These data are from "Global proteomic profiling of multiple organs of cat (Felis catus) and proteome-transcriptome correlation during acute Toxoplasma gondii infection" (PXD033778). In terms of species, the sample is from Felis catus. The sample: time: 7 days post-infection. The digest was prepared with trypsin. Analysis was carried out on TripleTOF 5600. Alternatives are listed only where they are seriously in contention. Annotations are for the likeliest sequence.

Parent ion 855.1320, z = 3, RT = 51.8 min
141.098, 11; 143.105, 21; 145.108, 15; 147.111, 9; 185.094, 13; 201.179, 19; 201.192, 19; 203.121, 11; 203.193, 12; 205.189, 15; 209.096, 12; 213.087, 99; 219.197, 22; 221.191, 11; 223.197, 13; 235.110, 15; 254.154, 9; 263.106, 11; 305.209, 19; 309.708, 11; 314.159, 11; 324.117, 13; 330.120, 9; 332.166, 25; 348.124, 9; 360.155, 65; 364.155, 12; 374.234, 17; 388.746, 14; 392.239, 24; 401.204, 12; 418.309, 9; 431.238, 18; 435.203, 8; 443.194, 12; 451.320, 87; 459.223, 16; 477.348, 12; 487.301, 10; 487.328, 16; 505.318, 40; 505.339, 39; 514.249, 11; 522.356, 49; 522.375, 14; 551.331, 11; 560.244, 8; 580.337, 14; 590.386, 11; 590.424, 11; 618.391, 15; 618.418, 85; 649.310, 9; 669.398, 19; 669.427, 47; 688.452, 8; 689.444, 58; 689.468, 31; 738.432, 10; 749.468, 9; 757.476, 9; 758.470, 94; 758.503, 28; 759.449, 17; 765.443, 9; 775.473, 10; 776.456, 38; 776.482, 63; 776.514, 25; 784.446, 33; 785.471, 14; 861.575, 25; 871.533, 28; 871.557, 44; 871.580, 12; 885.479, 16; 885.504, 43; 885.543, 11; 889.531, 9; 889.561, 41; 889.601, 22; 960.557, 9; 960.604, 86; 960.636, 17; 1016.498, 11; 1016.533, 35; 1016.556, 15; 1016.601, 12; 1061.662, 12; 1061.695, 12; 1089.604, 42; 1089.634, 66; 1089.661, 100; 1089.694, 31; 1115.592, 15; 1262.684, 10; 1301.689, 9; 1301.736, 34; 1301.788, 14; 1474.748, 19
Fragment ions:
| m/z | ion |
|---|---|
| 451.320 | y1 |
| 522.356 | y2 |
| 669.427 | y3 |
| 784.446 | y4 |
| 885.504 | y5 |
| 1016.533 | y6 |
| 1115.592 | y7 |
| 1262.684 | y8 |
| 1474.748 | y10 |
| 392.239 | b1 |
| 505.339 | b2 |
| 618.418 | b3 |
| 689.444 | b4 |
| 776.482 | b5 |
| 889.561 | b6 |
| 960.604 | b7 |
| 1089.634 | b8 |
| 1301.736 | b10 |
| 487.328 | b2-H2O |
| 758.470 | b5-H2O |
| 871.557 | b6-H2O |
| 590.424 | a3 |
| 861.575 | a6 |
| 185.094 | internal-PD-CO |
| 213.087 | internal-PD |
| 332.166 | internal-VMT |
| 348.124 | internal-MTD |
| 360.155 | internal-PDF |
| 401.204 | internal-SLAE |
| 459.223 | internal-PDFV |
First choice: (+304.21)-SLLASLAEPDFVMTDFAK(+304.21)
Match probability: 0.99
Monoisotopic mass: 2562.3865 Da
Precursor error: -4.8 ppm
Share of listed intensity explained: 53%
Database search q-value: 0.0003
Measured neutral mass: 2562.374 Da
Residues the ladder does not order: P9-D10